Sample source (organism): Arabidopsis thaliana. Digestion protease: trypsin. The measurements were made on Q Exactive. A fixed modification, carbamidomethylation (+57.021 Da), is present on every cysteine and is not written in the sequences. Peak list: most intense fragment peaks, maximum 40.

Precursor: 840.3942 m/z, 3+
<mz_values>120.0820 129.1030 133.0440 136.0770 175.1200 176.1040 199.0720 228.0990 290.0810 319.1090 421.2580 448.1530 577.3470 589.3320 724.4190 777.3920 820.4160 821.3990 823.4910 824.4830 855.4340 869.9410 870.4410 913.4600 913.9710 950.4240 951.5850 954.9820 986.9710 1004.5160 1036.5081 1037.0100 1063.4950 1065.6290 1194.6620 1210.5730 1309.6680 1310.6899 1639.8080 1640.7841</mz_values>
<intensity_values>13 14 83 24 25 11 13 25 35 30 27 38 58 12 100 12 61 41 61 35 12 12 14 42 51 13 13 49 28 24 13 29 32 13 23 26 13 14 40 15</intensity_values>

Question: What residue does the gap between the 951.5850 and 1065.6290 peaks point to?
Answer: Gap 114.0440: asparagine (N), residue mass 114.0429.

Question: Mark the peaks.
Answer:
120.08 → imm F
133.04 → imm C(cam)
175.12 → y1
290.08 → int(CE)
319.11 → b3
421.26 → y3
448.15 → b4
577.35 → y5
589.33 → y10-NH3^2
724.42 → y6
820.42 → y14^2
823.49 → y7
869.94 → y15^2
870.44 → y15^2 M+1
913.46 → y16^2
951.59 → y8
954.98 → y17-CH4SO^2
986.97 → y17^2
1004.52 → y18-CH4SO^2
1036.51 → y18^2
1037.01 → y18^2 M+1
1065.63 → y9
1194.66 → y10
1639.81 → y14

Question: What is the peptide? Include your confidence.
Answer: TGCEVM(+15.99)SVSNEDENKVFGVVFR, probability 99%

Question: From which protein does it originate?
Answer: Presequence protease 1, chloroplastic/mitochondrial (PREP1, Q9LJL3), residues 130 to 151; the same sequence is also encoded elsewhere (other genes: 3).

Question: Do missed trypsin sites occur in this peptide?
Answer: It contains 1, located after K15.

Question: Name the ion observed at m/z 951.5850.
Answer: At m/z 951.5850: y8, corresponding to the last 8 residues (KVFGVVFR), charge 1+.

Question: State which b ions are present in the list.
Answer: b3 and b4.